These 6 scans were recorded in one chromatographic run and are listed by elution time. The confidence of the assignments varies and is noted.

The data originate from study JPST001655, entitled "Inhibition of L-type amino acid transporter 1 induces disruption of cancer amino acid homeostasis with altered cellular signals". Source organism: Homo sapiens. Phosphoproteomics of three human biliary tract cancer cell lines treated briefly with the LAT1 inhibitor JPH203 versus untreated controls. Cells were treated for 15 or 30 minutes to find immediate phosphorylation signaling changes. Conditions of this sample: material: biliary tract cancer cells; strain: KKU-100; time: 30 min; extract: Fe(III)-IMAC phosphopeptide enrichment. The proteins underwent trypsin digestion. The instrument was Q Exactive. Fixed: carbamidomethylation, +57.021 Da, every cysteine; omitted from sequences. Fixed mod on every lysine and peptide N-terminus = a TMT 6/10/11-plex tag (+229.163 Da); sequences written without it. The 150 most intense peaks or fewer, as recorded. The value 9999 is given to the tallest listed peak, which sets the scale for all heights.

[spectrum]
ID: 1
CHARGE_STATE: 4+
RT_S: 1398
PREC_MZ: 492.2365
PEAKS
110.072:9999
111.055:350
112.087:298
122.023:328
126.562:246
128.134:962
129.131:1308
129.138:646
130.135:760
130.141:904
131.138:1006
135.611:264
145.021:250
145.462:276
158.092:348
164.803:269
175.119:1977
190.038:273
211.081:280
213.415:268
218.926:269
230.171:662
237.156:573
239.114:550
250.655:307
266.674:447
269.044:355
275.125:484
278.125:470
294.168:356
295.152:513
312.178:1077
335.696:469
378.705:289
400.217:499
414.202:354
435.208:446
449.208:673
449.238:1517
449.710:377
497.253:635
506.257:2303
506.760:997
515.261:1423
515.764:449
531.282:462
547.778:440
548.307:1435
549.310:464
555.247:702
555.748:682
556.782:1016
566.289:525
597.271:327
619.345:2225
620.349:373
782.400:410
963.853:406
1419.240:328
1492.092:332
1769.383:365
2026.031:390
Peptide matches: {"SRS(ph)QEPDTHAVHHR": "strong", "S(ph)RSQEPDTHAVHHR": "very weak"}
These differ only in where the modification sits.
Fragment matches (first sequence):
immonium H	110.072
immonium R-NH3	112.087
reporter	128.134
reporter	129.131
reporter	129.138
reporter	130.135
reporter	130.141
reporter	131.138
y1-NH3	158.092
y1	175.119
intact tag	230.171
b2++	237.156
internal TH	239.114
internal HH	275.125
y2-H2O	294.168
y2-NH3	295.152
y2	312.178
b4-H3PO4++	335.696
y6++	378.705
b5-H3PO4++	400.217
b5++	449.208
y3	449.238
b5++ M+1	449.710
b7-H3PO4++	506.257
b7-H3PO4++ M+1	506.760
y4-NH3	531.282
y4	548.307
y4 M+1	549.310
b7++	555.247
b7++ M+1	555.748
b8-H3PO4++	556.782
y5	619.345
y5 M+1	620.349

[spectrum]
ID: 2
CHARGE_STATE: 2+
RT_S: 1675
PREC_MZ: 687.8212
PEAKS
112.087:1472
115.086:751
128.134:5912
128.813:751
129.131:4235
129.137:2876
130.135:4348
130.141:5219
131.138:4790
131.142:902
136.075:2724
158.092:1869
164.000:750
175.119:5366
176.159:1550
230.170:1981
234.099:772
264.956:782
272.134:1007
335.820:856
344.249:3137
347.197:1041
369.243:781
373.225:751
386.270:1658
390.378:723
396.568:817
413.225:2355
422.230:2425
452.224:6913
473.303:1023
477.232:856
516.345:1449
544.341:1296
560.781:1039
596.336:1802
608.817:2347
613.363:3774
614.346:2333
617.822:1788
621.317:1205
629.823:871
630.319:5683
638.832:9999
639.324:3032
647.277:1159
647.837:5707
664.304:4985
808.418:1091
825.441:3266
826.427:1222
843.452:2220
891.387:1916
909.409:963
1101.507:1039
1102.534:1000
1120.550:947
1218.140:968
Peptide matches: {"RSAS(ph)PDYNR": "very strong"}
Fragment matches:
immonium R-NH3	112.087
reporter	128.134
reporter	129.131
reporter	129.137
reporter	130.135
reporter	130.141
reporter	131.138
reporter	131.142
immonium Y	136.075
y1-NH3	158.092
y1	175.119
intact tag	230.170
y2-NH3	272.134
b1	386.270
b6-H3PO4++	413.225
y3	452.224
b2	473.303
a3	516.345
b3	544.341
b4-H3PO4	613.363
precursor-H3PO4++	638.832
y5-NH3	647.277
y5	664.304
b6-H3PO4	825.441
y8-H3PO4	891.387

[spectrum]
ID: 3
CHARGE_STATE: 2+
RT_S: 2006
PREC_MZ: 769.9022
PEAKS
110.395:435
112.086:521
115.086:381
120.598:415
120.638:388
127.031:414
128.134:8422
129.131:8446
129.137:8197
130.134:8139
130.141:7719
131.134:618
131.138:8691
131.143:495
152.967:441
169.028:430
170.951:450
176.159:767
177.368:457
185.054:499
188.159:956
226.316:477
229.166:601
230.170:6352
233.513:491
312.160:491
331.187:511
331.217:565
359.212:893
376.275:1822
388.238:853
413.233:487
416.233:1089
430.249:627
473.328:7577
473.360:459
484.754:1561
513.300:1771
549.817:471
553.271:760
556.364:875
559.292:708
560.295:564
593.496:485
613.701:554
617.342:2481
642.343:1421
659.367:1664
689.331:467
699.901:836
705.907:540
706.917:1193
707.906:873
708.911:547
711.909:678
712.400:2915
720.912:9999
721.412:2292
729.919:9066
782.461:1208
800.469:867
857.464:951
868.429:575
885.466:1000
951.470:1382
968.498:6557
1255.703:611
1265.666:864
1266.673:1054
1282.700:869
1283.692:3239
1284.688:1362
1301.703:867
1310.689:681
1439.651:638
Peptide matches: {"GESRPET(ph)PK": "very strong"}
Fragment matches:
immonium R-NH3	112.086
reporter	128.134
reporter	129.131
reporter	129.137
reporter	130.134
reporter	130.141
reporter	131.134
reporter	131.138
reporter	131.143
intact tag	230.170
y1	376.275
a2	388.238
b2	416.233
y2	473.328
b7-H3PO4++	484.754
y7-H3PO4++	513.300
y3-H3PO4	556.364
b4-NH3	642.343
b4	659.367
precursor-H3PO4++	720.912
precursor-H3PO4++ M+1	721.412
y5-H3PO4	782.461
a6	857.464
b6-NH3	868.429
b6	885.466
b7-H3PO4	968.498

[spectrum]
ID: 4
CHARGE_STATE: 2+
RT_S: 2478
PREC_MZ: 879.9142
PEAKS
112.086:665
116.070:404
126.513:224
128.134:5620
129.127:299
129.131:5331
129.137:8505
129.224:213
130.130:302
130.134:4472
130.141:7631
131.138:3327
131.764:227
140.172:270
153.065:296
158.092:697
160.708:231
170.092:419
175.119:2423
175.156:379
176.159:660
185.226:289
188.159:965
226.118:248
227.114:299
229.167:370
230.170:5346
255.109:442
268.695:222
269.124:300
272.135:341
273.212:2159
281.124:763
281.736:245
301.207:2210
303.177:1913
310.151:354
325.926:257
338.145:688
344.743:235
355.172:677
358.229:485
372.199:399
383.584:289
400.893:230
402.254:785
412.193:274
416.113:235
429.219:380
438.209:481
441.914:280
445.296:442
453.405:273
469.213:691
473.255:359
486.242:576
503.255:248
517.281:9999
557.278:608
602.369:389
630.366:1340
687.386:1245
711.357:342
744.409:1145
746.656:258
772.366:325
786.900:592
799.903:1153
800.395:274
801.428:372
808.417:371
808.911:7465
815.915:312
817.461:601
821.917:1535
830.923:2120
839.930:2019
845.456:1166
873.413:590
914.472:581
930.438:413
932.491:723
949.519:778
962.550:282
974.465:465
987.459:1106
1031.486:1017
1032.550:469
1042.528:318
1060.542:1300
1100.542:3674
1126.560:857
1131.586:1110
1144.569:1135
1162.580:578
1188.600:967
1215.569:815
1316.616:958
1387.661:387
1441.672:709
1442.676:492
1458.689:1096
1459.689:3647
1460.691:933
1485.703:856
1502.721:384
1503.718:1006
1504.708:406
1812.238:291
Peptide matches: {"ATDLGGTSQAGTS(ph)QR": "strong", "ATDLGGTSQAGT(ph)SQR": "very weak"}
These differ only in where the modification sits.
Fragment matches (first sequence):
immonium R-NH3	112.086
reporter	128.134
reporter	129.127
reporter	129.131
reporter	129.137
reporter	130.130
reporter	130.134
reporter	130.141
reporter	131.138
y1-NH3	158.092
y1	175.119
intact tag	230.170
a1	273.212
b1	301.207
y2	303.177
y3-H3PO4	372.199
b2	402.254
b3	517.281
a4	602.369
b4	630.366
b5	687.386
b6	744.409
a7	817.461
precursor-H3PO4++	830.923
b7	845.456
b8-H2O	914.472
b8	932.491
y10-H3PO4	974.465
y11-H3PO4	1031.486
a9	1032.550
b9-H2O	1042.528
b9	1060.542
b10	1131.586
y12-H3PO4	1144.569
b11	1188.600

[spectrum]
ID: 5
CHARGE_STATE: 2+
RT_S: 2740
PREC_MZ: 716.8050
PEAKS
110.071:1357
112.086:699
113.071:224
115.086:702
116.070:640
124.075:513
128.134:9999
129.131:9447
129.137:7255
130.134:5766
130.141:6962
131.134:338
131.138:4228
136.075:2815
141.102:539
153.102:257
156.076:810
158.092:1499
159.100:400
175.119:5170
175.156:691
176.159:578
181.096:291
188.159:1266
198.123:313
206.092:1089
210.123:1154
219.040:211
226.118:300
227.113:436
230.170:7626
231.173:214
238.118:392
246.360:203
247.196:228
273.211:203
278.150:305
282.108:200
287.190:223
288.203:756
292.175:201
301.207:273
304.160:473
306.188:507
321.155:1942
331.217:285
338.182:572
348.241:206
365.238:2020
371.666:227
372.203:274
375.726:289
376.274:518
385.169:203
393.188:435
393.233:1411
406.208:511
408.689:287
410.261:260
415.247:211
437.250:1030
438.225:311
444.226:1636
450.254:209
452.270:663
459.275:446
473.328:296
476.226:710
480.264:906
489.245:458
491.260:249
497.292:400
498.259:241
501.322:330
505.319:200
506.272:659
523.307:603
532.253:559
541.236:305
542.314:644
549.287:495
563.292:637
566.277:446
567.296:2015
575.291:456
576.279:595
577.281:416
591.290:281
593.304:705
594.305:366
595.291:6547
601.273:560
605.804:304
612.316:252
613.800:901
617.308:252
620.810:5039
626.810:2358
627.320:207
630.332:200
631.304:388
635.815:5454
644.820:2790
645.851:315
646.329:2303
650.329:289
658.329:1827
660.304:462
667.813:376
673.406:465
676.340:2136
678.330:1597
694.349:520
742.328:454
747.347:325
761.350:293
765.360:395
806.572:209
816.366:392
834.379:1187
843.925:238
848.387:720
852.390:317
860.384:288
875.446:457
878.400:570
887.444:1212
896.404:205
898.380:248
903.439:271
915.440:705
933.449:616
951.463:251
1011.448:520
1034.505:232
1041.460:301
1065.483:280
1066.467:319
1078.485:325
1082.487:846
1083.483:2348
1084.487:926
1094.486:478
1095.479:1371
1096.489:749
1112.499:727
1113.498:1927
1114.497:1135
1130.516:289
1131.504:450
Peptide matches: {"YSDM(ox)SS(ph)VYR": "strong", "YSDM(ox)S(ph)SVYR": "very weak"}
These differ only in where the modification sits.
Fragment matches (first sequence):
immonium R-NH3	112.086
reporter	128.134
reporter	129.131
reporter	129.137
reporter	130.134
reporter	130.141
reporter	131.134
reporter	131.138
immonium Y	136.075
y1-NH3	158.092
y1	175.119
intact tag	230.170
intact tag M+1	231.173
y2-NH3	321.155
y2	338.182
a1	365.238
b1	393.233
y3	437.250
a2	452.270
b2	480.264
y4-H3PO4	506.272
a3	567.296
y5-H3PO4	593.304
y5-H3PO4 M+1	594.305
b3	595.291
precursor-H3PO4++	667.813
b4-CH4SO	678.330
b4	742.328
b5-CH4SO	765.360
b6-H3PO4	898.380

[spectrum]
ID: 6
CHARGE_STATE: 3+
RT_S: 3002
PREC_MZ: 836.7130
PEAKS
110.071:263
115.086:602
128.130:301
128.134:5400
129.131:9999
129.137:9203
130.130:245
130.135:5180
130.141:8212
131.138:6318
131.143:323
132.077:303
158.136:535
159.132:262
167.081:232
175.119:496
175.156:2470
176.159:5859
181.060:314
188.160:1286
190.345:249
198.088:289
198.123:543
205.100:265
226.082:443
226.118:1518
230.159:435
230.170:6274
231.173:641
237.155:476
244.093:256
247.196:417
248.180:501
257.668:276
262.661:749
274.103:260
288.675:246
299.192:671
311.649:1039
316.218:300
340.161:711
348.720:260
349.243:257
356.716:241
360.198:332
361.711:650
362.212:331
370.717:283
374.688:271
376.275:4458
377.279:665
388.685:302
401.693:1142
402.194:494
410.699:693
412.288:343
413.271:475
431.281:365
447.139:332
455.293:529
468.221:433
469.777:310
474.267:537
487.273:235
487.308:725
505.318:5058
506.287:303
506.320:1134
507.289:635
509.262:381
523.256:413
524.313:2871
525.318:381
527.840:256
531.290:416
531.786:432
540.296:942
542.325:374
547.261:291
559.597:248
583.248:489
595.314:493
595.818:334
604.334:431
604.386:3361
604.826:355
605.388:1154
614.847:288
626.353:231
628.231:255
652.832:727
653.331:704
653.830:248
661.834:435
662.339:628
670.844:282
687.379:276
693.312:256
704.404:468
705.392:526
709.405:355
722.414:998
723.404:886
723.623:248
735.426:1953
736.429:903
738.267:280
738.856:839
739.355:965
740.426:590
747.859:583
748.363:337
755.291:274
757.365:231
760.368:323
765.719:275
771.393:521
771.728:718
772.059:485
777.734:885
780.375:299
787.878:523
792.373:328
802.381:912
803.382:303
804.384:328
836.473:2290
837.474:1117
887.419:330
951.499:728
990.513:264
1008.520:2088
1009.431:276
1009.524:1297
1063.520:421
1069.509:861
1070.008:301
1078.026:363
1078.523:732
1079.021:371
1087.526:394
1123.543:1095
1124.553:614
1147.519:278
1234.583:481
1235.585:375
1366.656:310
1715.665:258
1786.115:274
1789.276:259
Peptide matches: {"SRS(ph)PT(ph)PQNQDGDTMVEK": "weak", "S(ph)RS(ph)PTPQNQDGDTMVEK": "very weak", "S(ph)RSPT(ph)PQNQDGDTMVEK": "very weak"}
These differ only in where the modification sits.
Fragment matches (first sequence):
reporter	128.130
reporter	128.134
reporter	129.131
reporter	129.137
reporter	130.130
reporter	130.135
reporter	130.141
reporter	131.138
reporter	131.143
intact tag	230.170
intact tag M+1	231.173
b2++	237.155
internal GDT	274.103
b3-H2O++	311.649
internal PQN	340.161
y1	376.275
y1 M+1	377.279
b5-H3PO4++	410.699
b2-H2O	455.293
internal PQNQ	468.221
y2-H2O	487.308
y2	505.318
y2 M+1	506.320
b7-H3PO4++	523.256
b3-H3PO4	542.325
internal PQNQD	583.248
y3	604.386
y3 M+1	605.388
y4	735.426
y4 M+1	736.429
y6	951.499
y7-H2O	990.513
y7	1008.520
y7 M+1	1009.524
y8	1123.543
y8 M+1	1124.553
y9-NH3	1234.583
y9-NH3 M+1	1235.585